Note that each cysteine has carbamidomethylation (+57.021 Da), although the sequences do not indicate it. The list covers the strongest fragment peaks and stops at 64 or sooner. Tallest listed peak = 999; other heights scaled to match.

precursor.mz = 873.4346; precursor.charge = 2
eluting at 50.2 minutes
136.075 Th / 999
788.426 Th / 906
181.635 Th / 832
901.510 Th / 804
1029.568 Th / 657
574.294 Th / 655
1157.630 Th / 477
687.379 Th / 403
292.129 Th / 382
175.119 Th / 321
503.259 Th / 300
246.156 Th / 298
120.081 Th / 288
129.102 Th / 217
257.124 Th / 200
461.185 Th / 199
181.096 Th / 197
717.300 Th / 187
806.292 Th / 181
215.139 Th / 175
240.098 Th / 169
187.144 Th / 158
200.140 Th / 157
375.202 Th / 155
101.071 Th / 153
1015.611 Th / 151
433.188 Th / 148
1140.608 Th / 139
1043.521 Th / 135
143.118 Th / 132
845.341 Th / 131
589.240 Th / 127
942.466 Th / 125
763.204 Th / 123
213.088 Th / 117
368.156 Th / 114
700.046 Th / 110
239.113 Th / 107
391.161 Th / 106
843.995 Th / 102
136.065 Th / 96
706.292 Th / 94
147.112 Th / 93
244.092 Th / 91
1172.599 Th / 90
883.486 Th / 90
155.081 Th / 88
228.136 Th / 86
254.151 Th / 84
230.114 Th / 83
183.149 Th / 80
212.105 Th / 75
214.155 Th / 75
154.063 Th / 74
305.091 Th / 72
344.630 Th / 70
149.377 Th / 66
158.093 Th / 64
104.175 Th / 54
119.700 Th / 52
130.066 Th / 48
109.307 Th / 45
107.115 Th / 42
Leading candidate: [Gln->pyro-Glu]-QWYQQQLTLAQEAR 99%
Calculated mass: 1744.8533 Da
Error: +0.8 ppm
Protein match: Golgin subfamily A member 3 (Golga3, P55937)
Measured neutral mass: 1744.855 Da
Order not fixed by the main ion series: Q1-Y3
Fragment assignments: 175.119 [y1] | 246.156 [y2] | 375.202 [y3] | 503.259 [y4] | 574.294 [y5] | 687.379 [y6] | 788.426 [y7] | 901.510 [y8] | 1029.568 [y9] | 1157.630 [y10] | 461.185 [b3] | 589.240 [b4] | 717.300 [b5] | 158.093 [y1-NH3] | 1140.608 [y10-NH3] | 433.188 [a3] | 187.144 [internal LT-CO] | 215.139 [internal LT] | 257.124 [internal QQ] | 292.129 [internal YQ] | 101.071 [imm. Q] | 136.075 [imm. Y]

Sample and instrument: organism=Mus musculus. The sample: material: keratinocytes; genotype: Cre-inducible TurboID-MAP3K1 transgenic. The sample was digested using trypsin. MS instrument: Orbitrap Eclipse | fragmentation: HCD.